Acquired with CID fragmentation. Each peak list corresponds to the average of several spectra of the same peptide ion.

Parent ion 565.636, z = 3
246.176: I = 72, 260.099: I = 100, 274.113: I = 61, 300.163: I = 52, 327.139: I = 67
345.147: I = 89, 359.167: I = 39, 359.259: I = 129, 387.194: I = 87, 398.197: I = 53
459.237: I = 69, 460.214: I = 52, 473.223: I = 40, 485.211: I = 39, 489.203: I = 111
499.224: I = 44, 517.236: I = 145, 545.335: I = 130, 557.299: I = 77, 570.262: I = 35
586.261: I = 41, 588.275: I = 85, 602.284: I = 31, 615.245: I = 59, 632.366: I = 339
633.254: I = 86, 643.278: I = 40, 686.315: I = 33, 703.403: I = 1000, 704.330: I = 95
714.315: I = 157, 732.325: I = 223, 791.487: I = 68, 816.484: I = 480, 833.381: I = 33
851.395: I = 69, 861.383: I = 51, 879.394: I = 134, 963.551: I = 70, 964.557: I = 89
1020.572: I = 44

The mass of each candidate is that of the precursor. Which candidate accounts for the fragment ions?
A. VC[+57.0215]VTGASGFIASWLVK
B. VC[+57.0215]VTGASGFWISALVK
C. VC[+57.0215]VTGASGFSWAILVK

Choose A, VC[+57.0215]VTGASGFIASWLVK. Number of matched b and y ions: 15 for A, 12 for B and 12 for C.

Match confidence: 99%
Marked peaks: {"y2": 246.18, "b2": 260.10, "int. SW": 274.11, "int. WL": 300.16, "int. ASW-18": 327.14, "int. ASW": 345.15, "b3": 359.17, "y3": 359.26, "int. SWL": 387.19, "b4": 460.21, "b5-18": 499.22, "b5": 517.24, "y4": 545.34, "b6-18": 570.26, "b6": 588.28, "y5": 632.37, "y6": 703.40, "a8": 704.33, "b8-18": 714.32, "b8": 732.33, "y7": 816.48, "a9": 851.40, "b9-18": 861.38, "b9": 879.39, "y8": 963.55, "y9": 1020.57}